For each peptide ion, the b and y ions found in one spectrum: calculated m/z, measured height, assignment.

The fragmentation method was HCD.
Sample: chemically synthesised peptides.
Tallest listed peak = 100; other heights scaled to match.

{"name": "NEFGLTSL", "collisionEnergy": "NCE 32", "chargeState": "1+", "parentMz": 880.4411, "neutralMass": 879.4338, "x": [219.13, 244.09, 320.18, 391.16, 448.18, 561.27, 637.36, 662.31, 749.35], "relInt": [15, 98, 23, 68, 100, 27, 7, 12, 6], "label": ["y2", "b2", "y3", "b3", "b4", "b5", "y6", "b6", "b7"]}

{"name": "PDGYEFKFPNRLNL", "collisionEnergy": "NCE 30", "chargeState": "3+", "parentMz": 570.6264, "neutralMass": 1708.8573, "x": [132.10, 213.09, 246.14, 270.11, 363.72, 433.17, 437.25, 492.73, 501.30, 562.21, 574.83, 629.37, 639.35, 709.28, 720.89, 726.43, 749.40, 806.91, 837.38, 873.49, 1001.59], "relInt": [36, 24, 5, 7, 21, 5, 7, 12, 4, 14, 9, 10, 5, 13, 3, 100, 25, 30, 6, 34, 6], "label": ["y1", "b2", "y2", "b3", "y6^2", "b4", "y7^2", "b8^2", "y8^2", "b5", "y9^2", "y5", "y10^2", "b6", "y11^2", "y6", "y12^2", "y13^2", "b7", "y7", "y8"]}

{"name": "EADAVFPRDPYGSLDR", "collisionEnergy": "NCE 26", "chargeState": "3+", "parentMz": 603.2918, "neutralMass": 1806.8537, "x": [175.12, 201.09, 316.11, 387.15, 404.20, 486.22, 490.26, 539.77, 547.28, 588.29, 661.83, 710.35, 711.36, 746.88, 804.39, 807.40, 839.91], "relInt": [3, 4, 4, 4, 2, 2, 1, 3, 8, 62, 100, 1, 34, 11, 20, 5, 2], "label": ["y1", "b2", "b3", "b4", "y7^2", "b5", "y4", "y9^2", "y5", "y10^2", "y11^2", "y6", "y12^2", "y13^2", "y14^2", "y7", "y15^2"]}

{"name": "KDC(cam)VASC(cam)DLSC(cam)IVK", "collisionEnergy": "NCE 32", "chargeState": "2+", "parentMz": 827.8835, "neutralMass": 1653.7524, "x": [147.11, 244.13, 246.18, 359.27, 404.16, 468.68, 503.23, 519.30, 525.22, 568.74, 574.27, 606.33, 648.75, 661.30, 719.41, 821.33, 834.44, 936.35, 994.47, 1049.44, 1081.50, 1136.47, 1152.54, 1251.61, 1296.50, 1409.59, 1411.64, 1508.65, 1526.66], "relInt": [37, 27, 41, 9, 20, 3, 28, 25, 11, 2, 25, 26, 7, 11, 28, 6, 14, 39, 25, 16, 68, 16, 100, 22, 28, 15, 19, 8, 19], "label": ["y1", "b2", "y2", "y3", "b3", "b8^2", "b4", "y4", "b9^2", "b10^2", "b5", "y5", "b11^2", "b6", "y6", "b7", "y7", "b8", "y8", "b9", "y9", "b10", "y10", "y11", "b11", "b12", "y12", "b13", "y13"]}

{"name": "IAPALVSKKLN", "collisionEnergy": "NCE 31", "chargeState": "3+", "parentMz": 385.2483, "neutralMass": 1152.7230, "x": [133.06, 185.13, 246.14, 282.18, 295.19, 344.72, 353.22, 374.24, 401.26, 436.78, 454.80, 485.31, 502.33, 520.83, 589.37, 688.44, 801.52, 872.56], "relInt": [19, 61, 9, 63, 3, 9, 8, 25, 20, 30, 2, 100, 15, 21, 57, 45, 31, 23], "label": ["y1", "b2", "y2", "b3", "y5^2", "y6^2", "b4", "y3", "y7^2", "y8^2", "b9^2", "y9^2", "y4", "y10^2", "y5", "y6", "y7", "y8"]}

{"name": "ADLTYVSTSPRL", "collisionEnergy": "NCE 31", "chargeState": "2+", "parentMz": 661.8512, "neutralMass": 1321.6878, "x": [132.10, 187.07, 300.16, 385.26, 401.20, 472.29, 564.27, 573.34, 660.37, 663.33, 759.44, 922.50, 1023.55, 1136.63], "relInt": [4, 11, 14, 10, 21, 15, 8, 20, 100, 3, 86, 60, 36, 4], "label": ["y1", "b2", "b3", "y3", "b4", "y4", "b5", "y5", "y6", "b6", "y7", "y8", "y9", "y10"]}

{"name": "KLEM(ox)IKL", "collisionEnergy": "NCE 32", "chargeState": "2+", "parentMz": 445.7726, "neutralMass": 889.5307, "x": [132.10, 242.19, 260.20, 371.23, 373.28, 518.26, 520.32, 631.35, 649.36, 759.44, 762.44], "relInt": [39, 56, 100, 22, 22, 33, 22, 89, 78, 17, 78], "label": ["y1", "b2", "y2", "b3", "y3", "b4", "y4", "b5", "y5", "b6", "y6"]}

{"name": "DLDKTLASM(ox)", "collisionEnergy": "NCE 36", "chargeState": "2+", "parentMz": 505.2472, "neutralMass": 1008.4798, "x": [166.05, 229.12, 253.09, 324.12, 344.15, 379.21, 437.21, 472.24, 538.25, 573.29, 666.35, 686.37, 757.41, 781.38, 844.44], "relInt": [100, 31, 85, 16, 6, 1, 5, 6, 5, 9, 9, 9, 11, 42, 2], "label": ["y1", "b2", "y2", "y3", "b3", "b7^2", "y4", "b4", "y5", "b5", "y6", "b6", "b7", "y7", "b8"]}

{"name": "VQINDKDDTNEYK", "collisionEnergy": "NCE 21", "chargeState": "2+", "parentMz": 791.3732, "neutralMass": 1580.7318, "x": [147.11, 228.13, 310.18, 341.22, 570.29, 636.79, 654.31, 677.81, 741.84, 769.34, 928.44, 1012.46, 1241.53, 1272.57, 1354.61], "relInt": [14, 53, 49, 25, 23, 23, 22, 100, 23, 50, 28, 18, 22, 64, 23], "label": ["y1", "b2", "y2", "b3", "b5", "b11^2", "y5", "y11^2", "y12^2", "y6", "b8", "y8", "y10", "b11", "y11"]}

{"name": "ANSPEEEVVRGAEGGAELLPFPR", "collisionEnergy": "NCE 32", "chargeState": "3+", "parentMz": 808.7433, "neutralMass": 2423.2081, "x": [175.12, 186.09, 258.65, 272.17, 273.12, 315.19, 419.24, 516.29, 556.27, 620.30, 629.38, 684.82, 735.40, 741.84, 742.46, 777.36, 784.93, 834.47, 841.88, 871.50, 898.99, 942.54, 963.51, 999.56, 1028.03, 1056.58, 1076.56, 1111.54, 1120.07, 1177.09, 1185.63, 1313.68, 1368.64], "relInt": [3, 38, 10, 9, 18, 2, 3, 80, 1, 2, 26, 3, 16, 1, 21, 1, 16, 20, 2, 12, 28, 4, 46, 6, 30, 15, 100, 4, 34, 1, 7, 5, 2], "label": ["y1", "b2", "y4^2", "y2", "b3", "y5^2", "y3", "y4", "b10^2", "b12^2", "y5", "b13^2", "y14^2", "b15^2", "y6", "b16^2", "y15^2", "y16^2", "b17^2", "y7", "y17^2", "y8", "y18^2", "y9", "y19^2", "y10", "y20^2", "b10", "y21^2", "y22^2", "y11", "y13", "b13"]}

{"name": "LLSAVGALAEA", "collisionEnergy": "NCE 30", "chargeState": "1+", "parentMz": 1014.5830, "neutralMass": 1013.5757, "x": [219.10, 227.18, 290.13, 314.21, 385.24, 403.22, 484.31, 531.28, 541.33, 612.37, 630.35, 725.46, 796.49], "relInt": [8, 23, 13, 17, 31, 6, 23, 6, 17, 100, 9, 27, 14], "label": ["y2", "b2", "y3", "b3", "b4", "y4", "b5", "y6", "b6", "b7", "y7", "b8", "b9"]}